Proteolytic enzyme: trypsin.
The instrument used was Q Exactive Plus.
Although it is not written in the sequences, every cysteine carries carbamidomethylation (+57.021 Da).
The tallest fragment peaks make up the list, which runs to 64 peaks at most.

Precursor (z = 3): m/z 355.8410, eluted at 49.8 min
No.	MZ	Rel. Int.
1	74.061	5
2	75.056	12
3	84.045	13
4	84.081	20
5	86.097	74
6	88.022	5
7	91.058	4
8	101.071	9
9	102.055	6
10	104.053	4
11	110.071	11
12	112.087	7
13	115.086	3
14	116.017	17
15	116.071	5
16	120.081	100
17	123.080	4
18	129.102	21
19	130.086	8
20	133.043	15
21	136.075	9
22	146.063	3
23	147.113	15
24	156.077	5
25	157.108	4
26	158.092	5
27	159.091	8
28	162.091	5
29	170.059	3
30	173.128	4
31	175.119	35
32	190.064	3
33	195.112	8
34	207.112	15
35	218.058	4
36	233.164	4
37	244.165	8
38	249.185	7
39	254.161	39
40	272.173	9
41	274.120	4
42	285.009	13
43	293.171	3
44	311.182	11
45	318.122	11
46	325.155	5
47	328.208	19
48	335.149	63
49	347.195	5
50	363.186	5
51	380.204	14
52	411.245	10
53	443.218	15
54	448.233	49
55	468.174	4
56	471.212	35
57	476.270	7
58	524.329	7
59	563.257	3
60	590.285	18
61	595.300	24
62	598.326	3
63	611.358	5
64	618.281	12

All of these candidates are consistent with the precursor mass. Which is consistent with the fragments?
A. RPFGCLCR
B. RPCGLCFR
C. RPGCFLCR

The answer is C. b and y ions matched to peaks: 5 for A, 4 for B and 8 for C.

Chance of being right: 99%
Peak assignments:
- 120.081: imm F
- 86.097: imm L/I
- 335.149: y2
- 448.233: y3
- 254.161: b2
- 471.212: b4
- 175.119: y1
- 595.300: y4
- 590.285: a5
- 443.218: a4
- 133.043: imm C(cam)
- 618.281: b5
- 311.182: b3
- 318.122: y2-NH3
- 112.087: imm R-NH3
- 158.092: y1-NH3
- 157.108: y1-H2O
- 274.120: LC internal
- 218.058: GC internal
- 190.064: GC-CO internal
- 293.171: b3-H2O